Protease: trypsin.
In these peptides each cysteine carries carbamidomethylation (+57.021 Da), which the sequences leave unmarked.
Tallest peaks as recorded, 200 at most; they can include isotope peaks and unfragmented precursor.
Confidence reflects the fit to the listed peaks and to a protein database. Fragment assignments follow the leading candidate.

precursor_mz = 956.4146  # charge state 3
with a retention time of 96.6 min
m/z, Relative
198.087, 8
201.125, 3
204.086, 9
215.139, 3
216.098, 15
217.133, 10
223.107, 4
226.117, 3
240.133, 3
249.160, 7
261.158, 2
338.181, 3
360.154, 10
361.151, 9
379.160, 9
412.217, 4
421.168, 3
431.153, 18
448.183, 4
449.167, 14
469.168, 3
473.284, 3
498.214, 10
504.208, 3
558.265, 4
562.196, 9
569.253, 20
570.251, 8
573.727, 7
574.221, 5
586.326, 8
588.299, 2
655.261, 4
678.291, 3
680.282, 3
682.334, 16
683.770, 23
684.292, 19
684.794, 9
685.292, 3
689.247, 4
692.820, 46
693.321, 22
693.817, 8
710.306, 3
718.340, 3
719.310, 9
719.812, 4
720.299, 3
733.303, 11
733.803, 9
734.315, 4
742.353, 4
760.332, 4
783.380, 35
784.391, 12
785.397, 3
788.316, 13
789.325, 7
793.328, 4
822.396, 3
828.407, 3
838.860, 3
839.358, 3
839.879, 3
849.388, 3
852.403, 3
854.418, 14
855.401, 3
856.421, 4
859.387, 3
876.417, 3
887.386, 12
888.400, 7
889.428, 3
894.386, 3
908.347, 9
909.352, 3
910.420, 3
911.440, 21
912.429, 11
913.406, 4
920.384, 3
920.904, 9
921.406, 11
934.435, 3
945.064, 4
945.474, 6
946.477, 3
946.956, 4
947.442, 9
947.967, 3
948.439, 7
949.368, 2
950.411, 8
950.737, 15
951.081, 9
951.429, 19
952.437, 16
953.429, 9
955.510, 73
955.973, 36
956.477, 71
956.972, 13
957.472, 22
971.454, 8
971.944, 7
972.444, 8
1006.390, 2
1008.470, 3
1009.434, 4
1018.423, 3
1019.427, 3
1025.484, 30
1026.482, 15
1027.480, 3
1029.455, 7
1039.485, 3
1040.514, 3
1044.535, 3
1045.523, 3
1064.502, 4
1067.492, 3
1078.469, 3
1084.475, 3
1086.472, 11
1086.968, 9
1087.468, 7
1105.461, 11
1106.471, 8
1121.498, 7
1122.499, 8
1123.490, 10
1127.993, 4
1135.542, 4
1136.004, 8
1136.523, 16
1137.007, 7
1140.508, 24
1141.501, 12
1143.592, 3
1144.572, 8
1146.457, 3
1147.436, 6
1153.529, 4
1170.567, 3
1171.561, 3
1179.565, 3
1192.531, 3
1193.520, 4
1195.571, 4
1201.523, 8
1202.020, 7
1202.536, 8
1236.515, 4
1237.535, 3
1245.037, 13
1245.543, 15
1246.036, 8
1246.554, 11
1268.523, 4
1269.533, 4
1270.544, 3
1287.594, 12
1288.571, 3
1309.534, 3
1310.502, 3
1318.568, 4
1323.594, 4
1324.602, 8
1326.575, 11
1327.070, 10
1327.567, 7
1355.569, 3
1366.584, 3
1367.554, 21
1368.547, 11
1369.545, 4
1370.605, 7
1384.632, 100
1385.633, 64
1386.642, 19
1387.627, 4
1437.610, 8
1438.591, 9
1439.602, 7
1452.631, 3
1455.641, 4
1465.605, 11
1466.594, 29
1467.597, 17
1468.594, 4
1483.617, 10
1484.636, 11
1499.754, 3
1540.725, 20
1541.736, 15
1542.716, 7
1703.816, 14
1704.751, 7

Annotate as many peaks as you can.
1384.63 [y12], 1385.63 [y12 iso1], 692.82 [y12^2+], 783.38 [y6], 1025.48 [y9], 1466.59 [b13-NH3], 1140.51 [y10], 683.77 [b12-H2O^2+], 693.32 [y12^2+ iso1], 911.44 [y8], 569.25 [y4], 1540.73 [y14], 1386.64 [y12 iso2], 1467.60 [b13-NH3 iso1], 682.33 [y5], 216.10 [b2], 1541.74 [y14 iso1], 1245.54 [y22^2+ iso1], 1026.48 [y9 iso1], 950.74 [precursor-NH3^3+], 854.42 [y7], 449.17 [b4-NH3], 1245.04 [y22^2+], 1287.59 [y11], 1141.50 [y10 iso1], 1465.61 [b13-H2O], 1086.47 [y19^2+], 1326.58 [y23^2+], 733.30 [b13-H2O^2+], 1483.62 [b13], 498.21 [y3], 1327.07 [y23^2+ iso1], 360.15 [int(PFD)], 1123.49 [y10-NH3], 1086.97 [y19^2+ iso1], 361.15 [b3-H2O], 908.35 [b8-H2O], 733.80 [b13-H2O^2+ iso1], 379.16 [b3], 1246.04 [y22^2+ iso2], 1201.52 [y21^2+], 198.09 [b2-H2O], 971.45 [y17^2+], 1122.50 [y10-H2O], 570.25 [y4 iso1], 950.41 [precursor-H2O^3+], 1136.00 [y20^2+], 693.82 [y12^2+ iso2], 1202.02 [y21^2+ iso1], 1087.47 [y19^2+ iso2], 573.73 [b10-H2O^2+], 1327.57 [y23^2+ iso2], 1147.44 [b10-NH3], 574.22 [b10-NH3^2+], 1236.52 [y22-NH3^2+], 1468.59 [b13-NH3 iso2], 448.18 [b4-H2O], 742.35 [y13^2+], 793.33 [b7-H2O], 655.26 [b11-H2O^2+], 1192.53 [y21-H2O^2+], 1146.46 [b10-H2O], 1008.47 [y9-NH3], 1027.48 [y9 iso2], 852.40 [y15^2+], 678.29 [b6-H2O], 1310.50 [b11-NH3], 338.18 [y2], 1309.53 [b11-H2O], 909.35 [b8-H2O iso1], 215.14 [int(TI)], 469.17 [int(DDTH)]

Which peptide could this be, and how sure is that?
QSYSMVDDTHYGVPFDNGATIACYR
Reliability: 99%

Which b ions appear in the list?
b2, b3 and b13.